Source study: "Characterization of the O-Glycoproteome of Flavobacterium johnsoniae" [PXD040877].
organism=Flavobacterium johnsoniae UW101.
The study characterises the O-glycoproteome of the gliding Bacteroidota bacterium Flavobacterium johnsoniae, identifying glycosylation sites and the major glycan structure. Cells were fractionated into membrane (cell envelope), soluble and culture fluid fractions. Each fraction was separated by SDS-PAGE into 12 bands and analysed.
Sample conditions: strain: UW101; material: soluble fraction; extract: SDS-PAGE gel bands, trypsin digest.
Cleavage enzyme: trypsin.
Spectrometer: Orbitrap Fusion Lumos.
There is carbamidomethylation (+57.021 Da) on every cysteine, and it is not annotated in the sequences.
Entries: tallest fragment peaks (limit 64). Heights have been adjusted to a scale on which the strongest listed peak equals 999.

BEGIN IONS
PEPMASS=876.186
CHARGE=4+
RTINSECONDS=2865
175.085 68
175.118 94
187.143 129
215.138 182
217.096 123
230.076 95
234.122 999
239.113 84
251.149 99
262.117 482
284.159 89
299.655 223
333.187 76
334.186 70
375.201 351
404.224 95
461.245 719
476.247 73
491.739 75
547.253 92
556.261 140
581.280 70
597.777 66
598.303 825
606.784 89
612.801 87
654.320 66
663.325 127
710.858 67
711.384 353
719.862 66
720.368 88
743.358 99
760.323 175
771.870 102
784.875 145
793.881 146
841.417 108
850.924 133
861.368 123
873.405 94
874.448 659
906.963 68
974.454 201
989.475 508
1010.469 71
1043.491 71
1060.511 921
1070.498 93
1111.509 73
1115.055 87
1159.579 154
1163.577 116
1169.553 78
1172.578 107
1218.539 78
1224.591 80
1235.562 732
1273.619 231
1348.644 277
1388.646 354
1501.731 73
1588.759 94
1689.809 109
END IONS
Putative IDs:
* NFITPFDREDIHTLITSIDNVADYLHGAASR - 99%
Modified residues: none; Bond coverage: 23 of 30; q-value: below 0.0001; Organism: Flavobacterium johnsoniae
Matched peaks: [(175.12, "y1"), (187.14, "int. IT-CO"), (215.14, "int. IT"), (230.08, "int. DN"), (234.12, "a2"), (239.11, "int. HT"), (251.15, "int. IH"), (262.12, "b2"), (299.66, "y6^2"), (333.19, "y3"), (375.20, "b3"), (404.22, "y4"), (461.25, "y5"), (476.25, "b4"), (581.28, "y6-NH3"), (598.30, "y6"), (711.38, "y7"), (720.37, "b6"), (743.36, "b12^2"), (760.32, "int. PFDRED"), (784.88, "b13-H2O^2"), (793.88, "b13^2"), (841.42, "b14-H2O^2"), (874.45, "y8"), (906.96, "b15^2"), (989.48, "y9"), (1043.49, "y10-NH3"), (1060.51, "y10"), (1115.06, "b19^2"), (1159.58, "y11"), (1218.54, "b10-NH3"), (1235.56, "b10"), (1273.62, "y12"), (1348.64, "b11"), (1388.65, "y13"), (1501.73, "y14"), (1588.76, "y15"), (1689.81, "y16")]